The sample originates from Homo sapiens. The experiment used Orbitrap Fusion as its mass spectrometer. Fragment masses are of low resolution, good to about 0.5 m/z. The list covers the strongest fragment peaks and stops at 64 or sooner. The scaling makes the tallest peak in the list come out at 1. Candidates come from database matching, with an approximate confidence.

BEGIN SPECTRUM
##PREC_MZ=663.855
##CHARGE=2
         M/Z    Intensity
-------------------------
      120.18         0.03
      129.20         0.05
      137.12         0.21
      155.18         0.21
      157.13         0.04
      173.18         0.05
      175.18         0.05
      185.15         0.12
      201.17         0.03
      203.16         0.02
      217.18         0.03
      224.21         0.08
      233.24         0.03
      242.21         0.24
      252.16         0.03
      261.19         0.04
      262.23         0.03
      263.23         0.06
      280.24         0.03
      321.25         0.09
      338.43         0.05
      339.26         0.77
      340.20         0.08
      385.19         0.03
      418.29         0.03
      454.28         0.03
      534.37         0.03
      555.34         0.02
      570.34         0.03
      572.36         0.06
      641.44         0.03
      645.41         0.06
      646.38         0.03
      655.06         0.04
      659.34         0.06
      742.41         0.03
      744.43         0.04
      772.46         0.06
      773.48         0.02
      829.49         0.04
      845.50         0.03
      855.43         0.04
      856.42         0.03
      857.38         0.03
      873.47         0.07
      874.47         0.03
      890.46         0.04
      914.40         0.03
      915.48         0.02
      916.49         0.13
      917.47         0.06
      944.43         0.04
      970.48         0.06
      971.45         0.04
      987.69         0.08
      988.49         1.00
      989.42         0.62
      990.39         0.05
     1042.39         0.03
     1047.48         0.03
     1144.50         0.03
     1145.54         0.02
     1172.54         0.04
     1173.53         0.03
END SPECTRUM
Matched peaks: 155.18: y1, 242.21: y2, 339.26: y3, 454.28: y4, 1047.48: y9, 280.24: b2, 572.36: b4, 659.34: b5, 772.46: b6, 873.47: b7, 988.49: b8, 1172.54: b10, 137.12: y1-H2O, 224.21: y2-H2O, 321.25: y3-H2O, 263.23: b2-NH3, 641.44: b5-H2O, 855.43: b7-H2O, 970.48: b8-H2O, 252.16: a2, 744.43: a6, 845.50: a7, 773.48: b6+i, 874.47: b7+i, 989.42: b8+i, 1173.53: b10+i
First choice: IR(+10)YESLTDPSK(+8) [very high, 99%]
Modifications: a heavy SILAC label on R2 and a heavy SILAC label on K11 | Calculated monoisotopic mass: 1325.6946 Da | Neutral mass: 1325.695 Da | Residues whose order the peaks leave open: I1-R2, Y3-E4